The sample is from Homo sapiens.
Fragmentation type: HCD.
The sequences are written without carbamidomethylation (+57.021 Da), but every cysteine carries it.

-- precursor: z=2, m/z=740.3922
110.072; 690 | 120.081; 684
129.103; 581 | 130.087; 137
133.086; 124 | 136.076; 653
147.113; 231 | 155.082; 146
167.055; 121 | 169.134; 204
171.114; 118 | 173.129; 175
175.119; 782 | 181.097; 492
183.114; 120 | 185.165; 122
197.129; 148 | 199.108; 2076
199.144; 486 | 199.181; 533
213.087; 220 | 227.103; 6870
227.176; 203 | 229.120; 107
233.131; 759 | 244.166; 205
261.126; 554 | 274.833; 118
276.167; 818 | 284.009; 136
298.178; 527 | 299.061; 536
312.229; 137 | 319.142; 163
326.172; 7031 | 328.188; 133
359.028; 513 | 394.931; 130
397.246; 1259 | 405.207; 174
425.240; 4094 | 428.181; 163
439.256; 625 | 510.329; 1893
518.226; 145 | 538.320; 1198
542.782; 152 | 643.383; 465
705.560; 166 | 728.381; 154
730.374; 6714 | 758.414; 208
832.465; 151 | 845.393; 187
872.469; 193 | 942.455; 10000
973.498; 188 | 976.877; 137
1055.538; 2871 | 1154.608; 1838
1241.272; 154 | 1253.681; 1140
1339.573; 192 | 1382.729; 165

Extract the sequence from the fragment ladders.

Precursor m/z = 740.3922, charge = 2+, neutral mass = 1478.770 Da.

y ladder as read from the C-terminus, with water plus a proton (19.018) as the base:
y1 175.119: +156.101 = R
y2 276.167: +101.048 = T
y3 405.207: +129.040 = E
y ion 730.374: +325.167 = an unread stretch
y ion 845.393: +115.019 = D
y ion 942.455: +97.062 = P
y ion 1055.538: +113.083 = L/I
y ion 1154.608: +99.070 = V
y ion 1253.681: +99.073 = V
y ion 1382.729: +129.048 = E
Delta mass, final y ion to intact peptide (MH+): 97.05 = P

The b ions, taken from the N-terminus, build up from a proton (1.007):
b2 227.103: +226.096 = a gap that fits E + P (order open)
b3 326.172: +99.069 = V
b4 425.240: +99.068 = V
b5 538.320: +113.080 = L/I

From these steps alone: PEVVLPD[325.167 Da]ETR. L = Leu or Ile.

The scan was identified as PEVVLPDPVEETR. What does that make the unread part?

PVE weighs 325.164, for the gap of 325.167.
The whole peptide comes to 1478.762 Da, against 1478.770 measured.

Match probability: 0.99
Labelled peaks: y1 at 175.119; y2 at 276.167; y3 at 405.207; y6 at 730.374; y7 at 845.393; y8 at 942.455; y9 at 1055.538; y10 at 1154.608; y11 at 1253.681; y12 at 1382.729; b2 at 227.103; b3 at 326.172; b4 at 425.240; b5 at 538.320; a2 at 199.108; a3 at 298.178; a4 at 397.246; a5 at 510.329; int. PV-CO at 169.134; int. PV at 197.129; int. VV at 199.144; int. PD at 213.087; int. EV at 229.120; int. VVL at 312.229; int. EVV at 328.188